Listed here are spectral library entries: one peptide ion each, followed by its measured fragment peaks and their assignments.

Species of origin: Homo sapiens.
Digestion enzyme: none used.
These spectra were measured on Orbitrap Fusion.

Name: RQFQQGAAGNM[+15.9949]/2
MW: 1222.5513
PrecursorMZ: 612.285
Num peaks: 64
129.066 3 internal GA
129.102 9
149.026 3
166.054 53 y1
173.440 17
182.045 10
199.072 3
210.088 3
244.093 12
256.093 13
263.070 19 y2-NH3
268.140 3 b2-NH3
280.097 19 y2
285.168 3 b2
302.081 4
315.921 3
315.945 4
315.967 4
320.091 30 y3-NH3
328.162 3 internal QGAA
337.118 13 y3
344.680 6 b5^2
355.070 5
357.068 12
364.679 3 b6-NH3^2
373.190 14 b6^2
391.129 17 y4-NH3
404.242 11 a3
408.155 11 y4
420.581 3
420.619 3
420.658 3
420.687 4
432.238 13 b3
452.641 3
532.301 12 a4
560.295 30 b4
577.322 4
643.335 4
660.361 17 a5
688.355 27 b5
717.381 6 a6
728.345 8 b6-NH3
745.376 51 b6
771.392 14
788.417 85 a7
799.388 12 b7-NH3
816.412 95 b7
842.428 14
859.455 100 a8
870.422 6 b8-NH3
877.539 4
877.649 6
887.450 63 b8
916.474 20 a9
927.444 4 b9-NH3
944.471 42 b9
961.497 10
1013.488 4
1030.518 26 a10
1041.493 7 b10-NH3
1058.514 37 b10
1059.501 56
1139.808 4
How sure: 0.99

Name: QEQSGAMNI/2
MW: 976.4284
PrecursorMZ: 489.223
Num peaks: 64
101.070 19 a1
104.053 67 imm(M)
118.086 38
129.102 27
131.082 69
132.102 54 y1
141.102 15
159.077 38
159.113 32
169.134 25
187.108 25
197.129 17
203.139 14
205.119 74
212.092 28
216.098 21 internal SGA
229.119 39 y2-NH3
235.074 17
240.099 25 b2-H2O
241.082 17 b2-NH3
246.145 19 y2
258.108 26 b2
281.144 21
314.153 17
327.130 20
334.144 16
344.158 15 internal QSGA
369.140 38 b3-NH3
438.163 21
455.189 25 b4-H2O
495.183 55
497.284 28
512.211 24 b5-H2O
519.235 15
540.326 44
555.362 15
561.282 78
566.221 14
568.316 24
568.368 14
573.373 45
583.247 62 b6-H2O
584.230 29 b6-NH3
587.371 15
596.351 29
601.258 36 b6
604.325 48
616.287 24
632.318 38
632.361 23
660.350 77
672.441 79
681.442 54
702.396 18
709.436 47
728.455 15
736.448 27
745.439 54
755.478 100
768.475 25
773.433 45
796.468 27
819.475 55
860.466 27
How sure: 0.99

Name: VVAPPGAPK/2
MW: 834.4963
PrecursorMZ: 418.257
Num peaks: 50
126.055 2
129.103 7 y1-H2O
130.087 1 y1-NH3
141.103 20 internal AP-CO
143.118 1 internal VA-CO
147.113 4 y1
155.082 3 internal PG
167.119 1 internal PP-CO
169.098 17 internal AP
171.113 2 internal VA
171.150 79 a2
173.447 3
175.120 1
195.113 2 internal PP
199.145 37 b2
226.119 14 internal PGA
226.155 10 y2-H2O
235.143 3 y5^2
244.166 44 y2
248.028 1
248.140 3
252.135 4 internal PPG
270.181 2 b3
283.669 10 y6^2
290.147 5
295.177 15
297.157 3
303.215 2
314.867 1
314.892 2
314.929 2
315.204 5 y3
323.172 47 internal APPG
341.184 3
366.215 13
372.224 6 y4
394.209 31
412.257 1
438.236 9
448.288 1
451.268 2
469.277 66 y5
479.264 4
548.320 9
566.331 100 y6
619.352 2
637.369 45 y7
642.672 2
676.318 1
736.436 4 y8
How sure: 0.99

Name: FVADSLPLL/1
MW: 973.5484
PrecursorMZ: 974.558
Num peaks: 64
173.129 6
173.445 73
183.150 88
187.072 6
201.124 11
211.145 97
219.149 65 a2
228.623 7
245.130 9
245.187 30 y2
247.144 61 b2
256.094 26 internal ADS-H2O
261.161 12
274.103 42 internal ADS
282.183 10
286.141 11 internal VAD
287.212 41
298.141 31 internal DSL-H2O
313.157 9
315.208 37
316.150 7 internal DSL
317.806 8
317.831 7
318.183 20 b3
324.229 7 y3-H2O
330.183 43
341.183 22
342.239 100 y3
344.198 7
344.735 5
348.193 30
355.162 6
358.144 6
369.178 33
386.245 9
403.163 7
416.720 6
421.175 8
423.077 12
423.121 13
423.158 7
423.224 9
429.252 11
433.210 20 b4
441.237 7
445.211 8
455.325 13 y4
457.210 6
463.221 12
475.221 12
501.275 28
502.231 10 b5-H2O
516.247 8
520.243 13 b5
534.256 9
568.577 7
587.324 12
588.304 9
605.332 12
615.318 12 b6-H2O
798.561 9
824.473 8
882.797 13
882.907 12
How sure: 0.99

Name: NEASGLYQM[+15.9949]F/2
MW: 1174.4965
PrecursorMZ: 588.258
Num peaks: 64
102.055 19 imm(E)
120.081 39 imm(F)
136.076 81 imm(Y)
157.061 8
166.086 36 y1
171.077 12
175.087 10
181.061 12
181.098 10
185.056 15
195.077 21
198.088 12
199.072 28
216.098 73 a2
221.092 14
226.083 36 b2-H2O
227.067 15 b2-NH3
244.093 100 b2
249.124 66 y2-CH4SO
256.093 15
258.145 22 internal SGL
259.075 47
267.116 16
280.093 12
292.130 43 internal YQ
295.112 10 y2-H2O
296.096 9
297.119 9 b3-H2O
298.104 23 b3-NH3
301.188 12
312.155 9
313.122 78 y2
315.130 54 b3
327.131 9
329.182 11 internal ASGL
337.115 8
355.124 14
359.171 11
360.156 16
383.193 10
421.208 12 internal SGLY
423.170 45 y3-H2O
424.150 23 y3-NH3
439.166 14 internal YQM[+15.9949]
440.215 8
441.177 26 y3
442.157 17 b5-NH3
459.183 8 b5
505.208 13
509.233 8
527.246 15
537.231 14
540.246 14 y4-CH4SO
544.274 17 a6
551.195 16
554.259 18 b6-H2O
555.242 24 b6-NH3
569.207 28
572.269 50 b6
690.311 9
717.321 8 y5
718.307 10 b7-NH3
735.329 12 b7
868.415 8 y8-CH4SO
How sure: 0.99

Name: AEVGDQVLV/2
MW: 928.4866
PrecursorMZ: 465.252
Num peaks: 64
102.055 17 imm(E)
118.087 52 y1
120.081 10
129.102 26
155.082 16
173.056 13
173.093 61 a2
173.439 8
183.113 10
185.165 21
200.140 11
201.087 100 b2
201.124 22
212.104 10
213.160 14 y2-H2O
219.134 11
219.149 6
229.119 6
231.171 47 y2
244.094 33
247.145 6
255.135 12
272.125 36 internal VGD
282.145 6 b3-H2O
283.105 10
289.151 27
300.156 22 b3
301.115 63 internal GDQ
337.151 13
343.162 13 internal DQV
354.204 6
355.126 11
355.161 20
357.177 16 b4
372.188 16
383.157 18
400.184 76 internal VGDQ
411.190 6
421.208 14
426.200 20
454.195 22 b5-H2O
454.231 10
455.261 19
456.211 5
471.223 9
471.257 13
472.204 23 b5
484.205 6
489.232 23
499.252 11
501.195 13
511.217 16
540.307 10
555.242 7
582.254 30 b6-H2O
600.263 54 b6
620.389 13
654.313 11
681.322 19 b7-H2O
699.331 24 b7
717.443 14
783.483 6
876.285 7
876.389 7
How sure: 0.99